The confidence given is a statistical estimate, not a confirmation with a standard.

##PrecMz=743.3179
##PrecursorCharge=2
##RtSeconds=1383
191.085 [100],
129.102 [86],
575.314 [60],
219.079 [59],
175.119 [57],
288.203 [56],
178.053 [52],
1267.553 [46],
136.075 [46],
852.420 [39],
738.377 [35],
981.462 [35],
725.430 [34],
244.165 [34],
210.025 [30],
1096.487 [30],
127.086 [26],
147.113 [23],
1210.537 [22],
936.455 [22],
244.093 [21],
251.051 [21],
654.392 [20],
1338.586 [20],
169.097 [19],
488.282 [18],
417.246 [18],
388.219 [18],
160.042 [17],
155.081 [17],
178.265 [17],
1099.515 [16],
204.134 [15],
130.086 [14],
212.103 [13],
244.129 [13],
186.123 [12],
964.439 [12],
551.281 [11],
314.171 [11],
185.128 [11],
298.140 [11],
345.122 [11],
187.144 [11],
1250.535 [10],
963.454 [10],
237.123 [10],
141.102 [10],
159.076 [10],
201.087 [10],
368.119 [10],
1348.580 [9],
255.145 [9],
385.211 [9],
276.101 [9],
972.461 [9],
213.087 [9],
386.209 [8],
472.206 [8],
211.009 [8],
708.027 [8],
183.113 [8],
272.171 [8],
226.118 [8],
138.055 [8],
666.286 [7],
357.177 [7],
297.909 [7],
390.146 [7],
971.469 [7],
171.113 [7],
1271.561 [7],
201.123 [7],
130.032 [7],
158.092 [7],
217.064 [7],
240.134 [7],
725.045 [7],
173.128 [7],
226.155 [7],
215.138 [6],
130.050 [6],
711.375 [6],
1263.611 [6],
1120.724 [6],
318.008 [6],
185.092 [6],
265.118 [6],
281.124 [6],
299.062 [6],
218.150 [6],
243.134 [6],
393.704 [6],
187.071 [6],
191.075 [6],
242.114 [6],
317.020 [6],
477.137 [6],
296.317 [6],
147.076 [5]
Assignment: M(ox)AGNDENYSAELR [very strong]
Molecular formula: C59H92N18O25S
Calculated mass: 1484.6202 Da
Mass error: +0.7 ppm
Matched intensity: 47%
Cleavages seen: 12 of 12
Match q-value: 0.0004
Observed mass: 1484.621 Da
Labelled peaks: imm. Y (136.075); b2-CH4SO (155.081); y1-NH3 (158.092); int(SA) (159.076); y1 (175.119); a2 (191.085); int(AE) (201.087); b3-CH4SO (212.103); int(EL-CO) (215.138); b2 (219.079); int(EL) (243.134); int(EN) (244.093); b3 (276.101); y2 (288.203); int(AEL) (314.171); b4 (390.146); y3 (417.246); y4 (488.282); y5 (575.314); y6 (738.377); y7 (852.420); y8-H2O (963.454); y8-NH3 (964.439); y8 (981.462); y9 (1096.487); y10 (1210.537); y11-NH3 (1250.535); y11 (1267.553); y12 (1338.586)

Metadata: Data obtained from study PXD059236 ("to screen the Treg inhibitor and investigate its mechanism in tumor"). Species of origin: Homo sapiens. Conditions of this sample: strain: HEK293T expressing RUNX1-Clu-Myc; genotype: overexpression of RUNX1-Clu-Myc; treatment: MG132 then Lanatoside C; dose: MG132 5 µM; time: MG132 1 h, then Lanatoside C 6 h. Protease used: trypsin. Tandem mass spectra were obtained on Orbitrap Fusion Lumos by means of HCD fragmentation.